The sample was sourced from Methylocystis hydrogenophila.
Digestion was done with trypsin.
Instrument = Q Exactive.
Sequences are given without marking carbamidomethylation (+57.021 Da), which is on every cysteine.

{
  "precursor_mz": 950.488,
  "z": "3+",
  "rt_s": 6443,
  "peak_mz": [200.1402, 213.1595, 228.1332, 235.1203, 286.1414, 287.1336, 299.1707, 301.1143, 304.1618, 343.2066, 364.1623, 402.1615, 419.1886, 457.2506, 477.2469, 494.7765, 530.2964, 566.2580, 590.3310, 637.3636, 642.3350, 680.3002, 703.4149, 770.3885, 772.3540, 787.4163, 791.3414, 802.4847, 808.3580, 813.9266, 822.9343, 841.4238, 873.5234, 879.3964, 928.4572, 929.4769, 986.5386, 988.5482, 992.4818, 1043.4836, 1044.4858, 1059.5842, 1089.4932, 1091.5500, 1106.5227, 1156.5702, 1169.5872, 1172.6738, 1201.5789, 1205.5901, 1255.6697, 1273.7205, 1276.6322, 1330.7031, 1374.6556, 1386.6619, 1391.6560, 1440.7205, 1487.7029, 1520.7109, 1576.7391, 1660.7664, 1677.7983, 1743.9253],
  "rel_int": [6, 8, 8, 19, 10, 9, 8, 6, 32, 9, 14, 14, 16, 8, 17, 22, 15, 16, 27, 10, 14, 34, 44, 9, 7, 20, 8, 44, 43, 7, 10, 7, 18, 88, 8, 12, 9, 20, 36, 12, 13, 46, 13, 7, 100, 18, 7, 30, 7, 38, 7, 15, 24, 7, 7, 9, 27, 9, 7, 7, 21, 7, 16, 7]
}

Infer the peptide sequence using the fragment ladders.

Precursor m/z 950.488, charge 3+, neutral mass 2848.442 Da.

In the y series, reading runs from the C-terminus and begins at water plus a proton (19.018):
y2 304.1618: +285.1440 = possibly E + R, or V + W
y3 419.1886: +115.0268 = D
y4 566.2580: +147.0694 = F
y5 680.3002: +114.0422 = N
y6 808.3580: +128.0578 = Q
y7 879.3964: +71.0384 = A
y8 992.4818: +113.0854 = L/I
y9 1106.5227: +114.0409 = N
y10 1205.5901: +99.0674 = V
y11 1276.6322: +71.0421 = A
y12 1391.6560: +115.0238 = D
y14 1576.7391: +185.0831 = possibly A + N, or G + Q
y15 1677.7983: +101.0592 = T
MH+ - last y ion: 1171.65 = an unassigned stretch

From the N-terminus, the b series, with one proton (1.007) as its origin:
b2 235.1203: +234.1130 = possibly A + Y, or F + S, or H + P
b3 364.1623: +129.0420 = E
b4 477.2469: +113.0846 = L/I
b5 590.3310: +113.0841 = L/I
b6 703.4149: +113.0839 = L/I
b7 802.4847: +99.0698 = V
b8 873.5234: +71.0387 = A
b9 988.5482: +115.0248 = D
b10 1059.5842: +71.0360 = A
b11 1172.6738: +113.0896 = L/I
b12 1273.7205: +101.0467 = T
b(n) 1743.9253: +470.2048 = an unassigned stretch

From these steps alone: (234.1130 Da)ELLLVADALT(185.0831 Da)DAVNLAQNFD(285.1440 Da). Any L could be I.

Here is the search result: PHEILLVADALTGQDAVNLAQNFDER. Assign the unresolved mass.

- PH: calculated 234.112, observed 234.1130
- GQ: calculated 185.080, observed 185.0831
- ER: calculated 285.144, observed 285.1440
The peptide's calculated mass is 2848.436 Da.

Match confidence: near certain
Annotated peaks:
internal-NL-CO	200.1402
internal-LV	213.1595
internal-NL	228.1332
b2	235.1203
internal-VAD	286.1414
y2-NH3	287.1336
internal-NLA	299.1707
internal-GQD	301.1143
y2	304.1618
b6-H2O++	343.2066
b3	364.1623
y3-NH3	402.1615
y3	419.1886
b4	477.2469
b9++	494.7765
b10++	530.2964
y4	566.2580
b5	590.3310
b12++	637.3636
y5	680.3002
b6	703.4149
b15++	787.4163
b7	802.4847
y6	808.3580
b16-H2O++	813.9266
b16++	822.9343
b8	873.5234
y7	879.3964
b9	988.5482
y8	992.4818
b10	1059.5842
y9-NH3	1089.4932
y9	1106.5227
b11	1172.6738
y10	1205.5901
b12	1273.7205
y11	1276.6322
y12	1391.6560
y14	1576.7391
y15-NH3	1660.7664
y15	1677.7983
b17	1743.9253